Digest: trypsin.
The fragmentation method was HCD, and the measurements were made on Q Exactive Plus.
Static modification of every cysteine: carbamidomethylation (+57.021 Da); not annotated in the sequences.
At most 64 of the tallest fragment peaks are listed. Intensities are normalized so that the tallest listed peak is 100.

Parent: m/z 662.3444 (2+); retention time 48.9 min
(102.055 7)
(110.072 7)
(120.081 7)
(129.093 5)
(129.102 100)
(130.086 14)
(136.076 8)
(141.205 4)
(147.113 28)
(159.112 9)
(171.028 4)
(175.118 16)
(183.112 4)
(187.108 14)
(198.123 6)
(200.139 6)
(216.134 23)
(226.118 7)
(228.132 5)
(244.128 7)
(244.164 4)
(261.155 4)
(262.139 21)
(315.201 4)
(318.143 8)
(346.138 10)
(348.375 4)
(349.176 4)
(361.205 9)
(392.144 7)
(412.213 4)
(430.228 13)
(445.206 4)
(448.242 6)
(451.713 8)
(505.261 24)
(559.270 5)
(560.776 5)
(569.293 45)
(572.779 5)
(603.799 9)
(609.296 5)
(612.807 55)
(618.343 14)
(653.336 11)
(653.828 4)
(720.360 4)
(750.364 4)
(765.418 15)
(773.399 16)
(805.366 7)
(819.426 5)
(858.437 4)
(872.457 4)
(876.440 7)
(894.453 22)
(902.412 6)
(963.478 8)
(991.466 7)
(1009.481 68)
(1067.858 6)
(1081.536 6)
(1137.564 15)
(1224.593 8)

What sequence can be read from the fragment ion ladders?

Precursor: m/z 662.3444; charge: 2+; neutral mass: 1322.674 Da.

Reading the y ions from the C-terminus, with water plus a proton (19.018) as the start:
y1 147.113: +128.095 = K
y2 262.139: +115.026 = D
y3 361.205: +99.066 = V
y4 448.242: +87.037 = S
y5 505.261: +57.019 = G
y6 618.343: +113.082 = L/I
y7 765.418: +147.075 = F
y8 894.453: +129.035 = E
y9 1009.481: +115.028 = D
y10 1137.564: +128.083 = K
y11 1224.593: +87.029 = S
Remainder from the last y ion to MH+: 99.09 = V

b series (read from the N-terminus; start 1.007, a proton):
b2 187.108: +186.101 = a gap that fits S + V (order open)
b3 315.201: +128.093 = K
b4 430.228: +115.027 = D
b5 559.270: +129.042 = E
b7 819.426: +260.156 = a gap that fits F + L/I (order open)
b8 876.440: +57.014 = G
b9 963.478: +87.038 = S
Final b -> MH+ less water: 342.19 = a gap that fits R + W (order open)

The match is VSKDEFLGSVDK (calculated mass 1322.672 Da). The ladders do not distinguish L from I.

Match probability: 99%
Fragment matches: 147.113 is y1; 262.139 is y2; 361.205 is y3; 448.242 is y4; 505.261 is y5; 618.343 is y6; 765.418 is y7; 894.453 is y8; 1009.481 is y9; 1137.564 is y10; 569.293 is y10^2; 1224.593 is y11; 612.807 is y11^2; 187.108 is b2; 315.201 is b3; 430.228 is b4; 559.270 is b5; 819.426 is b7; 876.440 is b8; 963.478 is b9; 129.102 is y1-H2O; 130.086 is y1-NH3; 244.128 is y2-H2O; 991.466 is y9-H2O; 560.776 is y10-NH3^2; 603.799 is y11-H2O^2; 412.213 is b4-H2O; 858.437 is b8-H2O; 159.112 is a2; 653.336 is precursor-H2O^2; 653.828 is precursor-NH3^2; 198.123 is SK-H2O internal; 216.134 is SK internal; 392.144 is DEF internal; 102.055 is E immonium; 120.081 is F immonium